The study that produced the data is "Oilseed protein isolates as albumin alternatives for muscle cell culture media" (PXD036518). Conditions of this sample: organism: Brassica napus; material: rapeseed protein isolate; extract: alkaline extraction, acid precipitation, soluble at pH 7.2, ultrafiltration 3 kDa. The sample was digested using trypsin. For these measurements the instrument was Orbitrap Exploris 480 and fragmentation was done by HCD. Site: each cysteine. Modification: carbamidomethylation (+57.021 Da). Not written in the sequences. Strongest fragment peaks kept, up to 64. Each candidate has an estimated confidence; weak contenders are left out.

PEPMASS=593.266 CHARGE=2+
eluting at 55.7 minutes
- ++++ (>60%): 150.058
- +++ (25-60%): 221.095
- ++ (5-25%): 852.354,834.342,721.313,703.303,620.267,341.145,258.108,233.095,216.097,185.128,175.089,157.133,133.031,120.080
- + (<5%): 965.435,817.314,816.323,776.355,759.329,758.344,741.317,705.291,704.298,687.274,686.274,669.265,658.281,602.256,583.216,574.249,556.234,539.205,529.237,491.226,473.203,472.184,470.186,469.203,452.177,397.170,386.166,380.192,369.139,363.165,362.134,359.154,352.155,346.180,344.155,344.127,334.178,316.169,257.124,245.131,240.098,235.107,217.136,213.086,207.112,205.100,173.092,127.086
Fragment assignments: immonium F = 120.080, y1 = 150.058, int LA-CO = 157.133, int LA = 185.128, int TM-CO = 205.100, a2 = 207.112, int SQ = 216.097, int ML-CO = 217.136, y2 = 221.095, int TM = 233.095, b2 = 235.107, int QE-H2O = 240.098, int ML = 245.131, int QQ = 257.124, int QE = 258.108, y3-H2O = 316.169, y3 = 334.178, int QET-H2O = 341.145, int SQQ = 344.155, int TML = 346.180, int QET = 359.154, b3 = 363.165, int QQE = 386.166, b4 = 491.226, b5-H2O = 602.256, b5 = 620.267, b6-H2O = 703.303, b6 = 721.313, b7-H2O = 834.342, b7 = 852.354, b8 = 965.435
Putative peptide: FSQQETMLAM
Confidence: 0.99
Explained intensity: 73%
Backbone bonds with an ion: 8 of 9
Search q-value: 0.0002
Precursor neutral mass: 1184.517 Da
Termini: one end was not made by the enzyme
Residues the ladder does not order: F1-S2